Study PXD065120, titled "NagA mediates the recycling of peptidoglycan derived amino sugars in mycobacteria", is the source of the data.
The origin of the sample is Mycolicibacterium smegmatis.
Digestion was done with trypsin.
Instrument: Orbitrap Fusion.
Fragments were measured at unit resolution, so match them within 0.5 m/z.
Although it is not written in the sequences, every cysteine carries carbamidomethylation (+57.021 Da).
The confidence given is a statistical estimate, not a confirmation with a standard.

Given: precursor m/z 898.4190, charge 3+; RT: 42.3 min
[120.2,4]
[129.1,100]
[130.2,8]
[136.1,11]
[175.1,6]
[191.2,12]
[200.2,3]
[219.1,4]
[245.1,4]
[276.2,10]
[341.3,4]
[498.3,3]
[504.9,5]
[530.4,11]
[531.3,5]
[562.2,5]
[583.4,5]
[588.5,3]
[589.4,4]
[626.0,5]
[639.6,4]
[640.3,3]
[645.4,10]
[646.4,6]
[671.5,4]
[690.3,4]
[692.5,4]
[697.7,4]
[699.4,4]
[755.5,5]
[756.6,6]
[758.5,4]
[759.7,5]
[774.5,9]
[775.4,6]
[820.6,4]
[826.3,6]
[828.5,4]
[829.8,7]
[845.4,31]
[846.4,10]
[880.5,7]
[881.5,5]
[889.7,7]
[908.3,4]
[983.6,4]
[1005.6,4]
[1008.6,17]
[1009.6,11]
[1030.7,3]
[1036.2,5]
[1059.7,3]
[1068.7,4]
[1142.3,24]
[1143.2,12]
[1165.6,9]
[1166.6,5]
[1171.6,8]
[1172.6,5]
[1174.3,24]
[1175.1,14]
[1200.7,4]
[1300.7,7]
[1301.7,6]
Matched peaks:
530.4 → y4
645.4 → y5 +D
774.5 → y6 +E
845.4 → y7 +A
1008.6 → y8 +Y
1171.6 → y9 +Y
1300.7 → y10 +E
1174.3 → y19++
219.1 → b2 +AF
908.3 → b8
1165.6 → b10 +KE
583.4 → b10++
129.1 → y1-H2O
828.5 → y7-NH3
699.4 → y11-H2O++
191.2 → a2
880.5 → a8
120.2 → immonium F
136.1 → immonium Y
531.3 → y4 iso1
846.4 → y7 iso1
1009.6 → y8 iso1
1166.6 → b10 iso1
1172.6 → y9 iso1
1301.7 → y10 iso1
Putative IDs: {"AFKPDM(+15.99)SDKELDEYYAEDNLRK": 0.99}
Modifications: oxidation on M6 | Molecular formula: C117H177N29O42S | Monoisotopic mass: 2692.2327 Da | Precursor mass error: +0.9 ppm | Share of listed intensity explained: 59% | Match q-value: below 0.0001 | Measured neutral mass: 2692.235 Da